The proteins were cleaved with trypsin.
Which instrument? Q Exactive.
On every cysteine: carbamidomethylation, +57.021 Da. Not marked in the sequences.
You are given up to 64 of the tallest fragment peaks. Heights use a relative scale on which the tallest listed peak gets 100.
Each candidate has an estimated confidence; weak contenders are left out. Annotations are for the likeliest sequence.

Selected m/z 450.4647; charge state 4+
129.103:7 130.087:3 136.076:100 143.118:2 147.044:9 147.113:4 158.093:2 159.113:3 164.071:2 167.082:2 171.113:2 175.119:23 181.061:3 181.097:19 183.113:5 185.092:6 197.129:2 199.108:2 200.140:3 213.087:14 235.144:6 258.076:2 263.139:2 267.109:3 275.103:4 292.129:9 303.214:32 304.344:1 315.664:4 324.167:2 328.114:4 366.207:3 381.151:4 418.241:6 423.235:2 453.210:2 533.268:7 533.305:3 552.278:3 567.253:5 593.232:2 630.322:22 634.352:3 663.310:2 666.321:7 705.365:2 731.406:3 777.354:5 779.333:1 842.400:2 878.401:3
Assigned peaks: [(175.119, "y1"), (303.214, "y2"), (418.241, "y3"), (533.268, "y4"), (630.322, "y5"), (315.664, "y5^2+"), (842.400, "y7"), (292.129, "b2"), (158.093, "y1-NH3"), (275.103, "b2-NH3"), (185.092, "internal PD-CO"), (213.087, "internal PD"), (267.109, "internal HE"), (324.167, "internal SVH"), (328.114, "internal DPD"), (381.151, "internal HEN"), (423.235, "internal VSVH"), (453.210, "internal SVHE"), (136.076, "imm. Y")]
Call: YQVSVHENPDPDDKR - 0.99
Mods: none | Molecular formula: C76H115N23O28 | Calculated mass: 1797.8282 Da | Precursor mass error: +0.8 ppm | Share of listed intensity explained: 68% | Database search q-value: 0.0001 | Neutral mass: 1797.830 Da | Order not fixed by the main ion series: Y1-Q2, V3-N8, P9-D10